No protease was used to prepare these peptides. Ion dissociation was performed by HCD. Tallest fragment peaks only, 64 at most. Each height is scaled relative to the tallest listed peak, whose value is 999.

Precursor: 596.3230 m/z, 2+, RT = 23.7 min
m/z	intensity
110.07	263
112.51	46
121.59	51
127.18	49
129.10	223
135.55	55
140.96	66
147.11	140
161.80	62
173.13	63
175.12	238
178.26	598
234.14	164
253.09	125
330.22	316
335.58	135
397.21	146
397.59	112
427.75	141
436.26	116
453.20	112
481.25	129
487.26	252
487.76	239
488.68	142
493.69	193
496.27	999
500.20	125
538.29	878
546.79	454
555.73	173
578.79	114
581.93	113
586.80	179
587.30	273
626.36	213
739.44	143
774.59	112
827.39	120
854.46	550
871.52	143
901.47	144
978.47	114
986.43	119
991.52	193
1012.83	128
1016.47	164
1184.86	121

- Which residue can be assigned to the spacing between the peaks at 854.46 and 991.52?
  Gap 137.06: histidine (H), residue mass 137.06.

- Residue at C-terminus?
  Lysine, i.e. K.

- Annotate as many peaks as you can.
  y8++ = 496.27, y7+ = 854.46, y9++ = 546.79, immonium H = 110.07, y8-H2O++ = 487.26, y1-H2O+ = 129.10, y8+ = 991.52, y2+ = 234.14, y3+ = 397.21, y6+ = 739.44, y1+ = 147.11, int HD = 253.09, b4+ = 453.20, a2+ = 173.13

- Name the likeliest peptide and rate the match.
  VTHDITKYSK
Est. probability: 0.99

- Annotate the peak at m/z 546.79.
  m/z 546.79 = y9++; the last 9 residues (THDITKYSK), charge 2+.

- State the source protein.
  Catalase (CAT, P04040), residues 87 to 96.